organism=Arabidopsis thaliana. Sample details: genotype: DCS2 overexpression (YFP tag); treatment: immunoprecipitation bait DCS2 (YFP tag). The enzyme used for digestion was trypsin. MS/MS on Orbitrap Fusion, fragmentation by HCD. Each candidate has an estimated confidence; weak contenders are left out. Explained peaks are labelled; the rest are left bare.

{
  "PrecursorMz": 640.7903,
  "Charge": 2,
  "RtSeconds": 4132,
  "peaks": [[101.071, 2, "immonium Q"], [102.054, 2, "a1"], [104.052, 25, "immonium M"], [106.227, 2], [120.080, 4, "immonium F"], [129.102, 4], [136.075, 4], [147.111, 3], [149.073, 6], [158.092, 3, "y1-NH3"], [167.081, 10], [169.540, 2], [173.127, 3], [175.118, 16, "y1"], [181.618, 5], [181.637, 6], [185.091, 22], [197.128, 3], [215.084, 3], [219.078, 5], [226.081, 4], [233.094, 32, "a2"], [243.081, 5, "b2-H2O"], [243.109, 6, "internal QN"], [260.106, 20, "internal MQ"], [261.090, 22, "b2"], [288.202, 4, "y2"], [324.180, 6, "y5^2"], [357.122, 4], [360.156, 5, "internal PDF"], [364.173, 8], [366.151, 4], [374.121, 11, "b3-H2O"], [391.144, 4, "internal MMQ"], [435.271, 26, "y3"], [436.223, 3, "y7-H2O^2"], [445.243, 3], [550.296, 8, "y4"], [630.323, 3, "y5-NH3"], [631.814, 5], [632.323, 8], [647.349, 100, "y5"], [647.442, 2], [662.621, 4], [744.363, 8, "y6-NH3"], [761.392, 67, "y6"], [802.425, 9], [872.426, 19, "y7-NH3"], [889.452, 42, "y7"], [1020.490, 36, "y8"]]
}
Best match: EMMQNPDFLR
Est. probability: 99%
Lower-ranked matches: none found
Modifications: none
Formula: C54H85N15O17S2
Theoretical neutral mass: 1279.5689 Da
Share of listed intensity explained: 79%
Cleavages seen: 8 of 9
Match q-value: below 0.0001
Neutral mass: 1279.566 Da
Order not fixed by the main ion series: E1-M2